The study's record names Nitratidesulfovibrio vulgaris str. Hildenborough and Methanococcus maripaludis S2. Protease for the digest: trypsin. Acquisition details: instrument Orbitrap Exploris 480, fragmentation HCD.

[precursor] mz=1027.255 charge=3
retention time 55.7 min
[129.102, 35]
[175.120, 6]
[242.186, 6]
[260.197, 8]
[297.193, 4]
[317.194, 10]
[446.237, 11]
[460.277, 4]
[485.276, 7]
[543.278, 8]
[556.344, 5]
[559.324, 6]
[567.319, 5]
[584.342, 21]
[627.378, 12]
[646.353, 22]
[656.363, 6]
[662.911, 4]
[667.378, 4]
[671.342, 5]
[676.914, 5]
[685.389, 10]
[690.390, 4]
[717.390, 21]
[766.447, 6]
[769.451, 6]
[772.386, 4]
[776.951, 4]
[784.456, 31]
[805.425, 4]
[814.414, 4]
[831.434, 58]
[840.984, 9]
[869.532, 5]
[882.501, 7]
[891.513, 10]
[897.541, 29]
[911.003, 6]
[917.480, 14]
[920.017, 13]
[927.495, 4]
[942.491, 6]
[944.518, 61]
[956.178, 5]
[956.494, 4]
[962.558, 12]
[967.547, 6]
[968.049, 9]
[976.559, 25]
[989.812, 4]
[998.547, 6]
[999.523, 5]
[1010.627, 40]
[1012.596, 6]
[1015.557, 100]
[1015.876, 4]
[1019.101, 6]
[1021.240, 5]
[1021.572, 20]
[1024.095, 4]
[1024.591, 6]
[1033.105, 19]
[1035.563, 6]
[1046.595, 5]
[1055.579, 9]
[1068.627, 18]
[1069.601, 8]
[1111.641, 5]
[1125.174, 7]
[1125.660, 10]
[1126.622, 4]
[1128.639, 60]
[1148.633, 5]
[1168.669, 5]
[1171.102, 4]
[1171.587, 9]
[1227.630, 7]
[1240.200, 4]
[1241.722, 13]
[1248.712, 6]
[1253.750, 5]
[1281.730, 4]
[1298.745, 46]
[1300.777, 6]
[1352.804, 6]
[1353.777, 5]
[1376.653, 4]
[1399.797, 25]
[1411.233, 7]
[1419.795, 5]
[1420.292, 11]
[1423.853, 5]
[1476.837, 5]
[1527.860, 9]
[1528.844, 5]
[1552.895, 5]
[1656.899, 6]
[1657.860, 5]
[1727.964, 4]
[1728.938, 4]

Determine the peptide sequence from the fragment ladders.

Converting the precursor at m/z 1027.255 (3+) to neutral mass gives 3078.743 Da.

y series, read from the C-terminus, starting from water plus a proton (19.018):
y1 175.120: +156.102 = R
y3 317.194: +142.074 = tentatively A + A
y4 446.237: +129.043 = E
y5 559.324: +113.087 = L/I
y6 646.353: +87.029 = S
y7 717.390: +71.037 = A
y8 831.434: +114.044 = N
y9 944.518: +113.084 = L/I
y10 1015.557: +71.039 = A
y11 1128.639: +113.082 = L/I
y12 1241.722: +113.083 = L/I
y13 1298.745: +57.023 = G
y14 1399.797: +101.052 = T
y15 1527.860: +128.063 = Q
y16 1656.899: +129.039 = E
Mass difference, last y ion to MH+: 1422.85 = a gap, not read here

From the N-terminus, the b series, with one proton (1.007) as its origin:
b2 242.186: +241.179 = a mass that would fit K + L/I
b4 485.276: +243.090 = a mass that would fit D + Q, or E + N, or G + W
b5 584.342: +99.066 = V
b6 685.389: +101.047 = T
b7 784.456: +99.067 = V
b8 897.541: +113.085 = L/I
b9 1010.627: +113.086 = L/I
b11 1253.750: +243.123 = a mass that would fit D + K, or R + S
b12 1352.804: +99.054 = V
b13 1423.853: +71.049 = A
b14 1552.895: +129.042 = E

Sequence with mass gaps: <241.179><243.090>VTVLL<243.123>VAEQTGLLALNASLE<142.074>R. Any L could be I.

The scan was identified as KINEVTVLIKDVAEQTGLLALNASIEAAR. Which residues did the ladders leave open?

KI weighs 241.179, for the gap of 241.179.
NE weighs 243.086, for the gap of 243.090.
KD weighs 243.122, for the gap of 243.123.
AA weighs 142.074, for the gap of 142.074.
Total: 3078.729 Da calculated, 3078.743 Da from the precursor.

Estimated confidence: 99%
Annotation:
y1	175.120
y3	317.194
y4	446.237
y5	559.324
y6	646.353
y7	717.390
y8	831.434
y9	944.518
y10	1015.557
y11	1128.639
y12	1241.722
y13	1298.745
y14	1399.797
y15	1527.860
y16	1656.899
y20++	1035.563
y24++	1248.712
y27++	1419.795
b2	242.186
b4	485.276
b5	584.342
b6	685.389
b7	784.456
b8	897.541
b9	1010.627
b11	1253.750
b11++	627.378
b12	1352.804
b12++	676.914
b13	1423.853
b14	1552.895
b14++	776.951
b15++	840.984
b16++	891.513
b17++	920.017
b18++	976.559
b19++	1033.105
b20++	1068.627
b21++	1125.174
y8-NH3	814.414
y9-NH3	927.495
y13-NH3	1281.730
y24-NH3++	1240.200
y26-H2O++	1353.777
b5-NH3	567.319
b6-H2O	667.378
b7-H2O	766.447
b16-H2O++	882.501
b17-H2O++	911.003
b18-H2O++	967.547
b18-NH3++	968.049
b19-H2O++	1024.095
b19-NH3++	1024.591
a5	556.344
precursor-H2O+++	1021.240
precursor-NH3+++	1021.572
y27++ isotope	1420.292
Apparently also in the isolation window: ITDPAKLMEFIEQEEKMLKDMVAEIK [z=3] - y2 260.197, y4 460.277, y6 690.390, b9 999.523, y9 1046.595